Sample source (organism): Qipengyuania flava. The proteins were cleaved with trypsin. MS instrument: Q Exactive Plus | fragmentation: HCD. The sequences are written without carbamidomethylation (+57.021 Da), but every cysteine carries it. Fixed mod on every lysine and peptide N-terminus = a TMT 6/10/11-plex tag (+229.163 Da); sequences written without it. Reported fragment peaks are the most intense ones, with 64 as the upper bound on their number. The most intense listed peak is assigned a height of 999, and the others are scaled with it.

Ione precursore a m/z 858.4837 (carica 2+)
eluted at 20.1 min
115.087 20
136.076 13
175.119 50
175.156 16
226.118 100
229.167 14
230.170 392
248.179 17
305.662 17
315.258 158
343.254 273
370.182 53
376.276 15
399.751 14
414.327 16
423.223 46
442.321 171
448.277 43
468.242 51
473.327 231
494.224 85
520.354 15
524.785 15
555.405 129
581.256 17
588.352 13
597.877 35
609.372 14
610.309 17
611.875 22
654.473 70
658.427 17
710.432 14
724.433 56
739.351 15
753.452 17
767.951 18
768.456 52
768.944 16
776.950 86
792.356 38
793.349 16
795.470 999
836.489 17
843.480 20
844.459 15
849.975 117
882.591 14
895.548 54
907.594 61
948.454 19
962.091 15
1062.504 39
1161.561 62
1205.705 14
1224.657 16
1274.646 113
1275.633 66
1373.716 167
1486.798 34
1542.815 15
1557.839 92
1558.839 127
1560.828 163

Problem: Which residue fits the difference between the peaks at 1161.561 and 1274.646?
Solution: The residue mass of leucine or isoleucine (L/I) is 113.084, which matches the gap of 113.085.

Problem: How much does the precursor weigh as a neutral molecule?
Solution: With 1.00728 as the proton mass, (m/z − 1.00728) × 2 = 1714.953 Da.

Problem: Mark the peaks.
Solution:
494.224 → y4+
581.256 → y5+ +S
792.356 → y7+ +PN
948.454 → y8+ +R
1062.504 → y9+ +N
1161.561 → y10+ +V
1274.646 → y11+ +L
1373.716 → y12+ +V
343.254 → b1+ +I
442.321 → b2+ +V
555.405 → b3+ +L
654.473 → b4+ +V
611.875 → b9++
724.433 → b11++ +PQ
767.951 → b12++ +S
907.594 → b6-NH3+
315.258 → a1+
414.327 → a2+
849.975 → precursor-NH3++
136.076 → Y immonium
230.170 → cleaved tag

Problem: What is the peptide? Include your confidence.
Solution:
1. IVLVNRPNSPQSY [99%]

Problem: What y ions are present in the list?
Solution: y4, y5, y7, y8, y9, y10, y11 and y12.

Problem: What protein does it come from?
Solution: Insulinase family protein (D0Y83_06820, A0A5P6NAF5), residues 745 to 757; number of other genes with the same peptide: 1.

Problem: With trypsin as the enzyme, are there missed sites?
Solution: No.

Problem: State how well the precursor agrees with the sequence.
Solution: With a calculated m/z of 858.4857, the error comes to -2.4 ppm.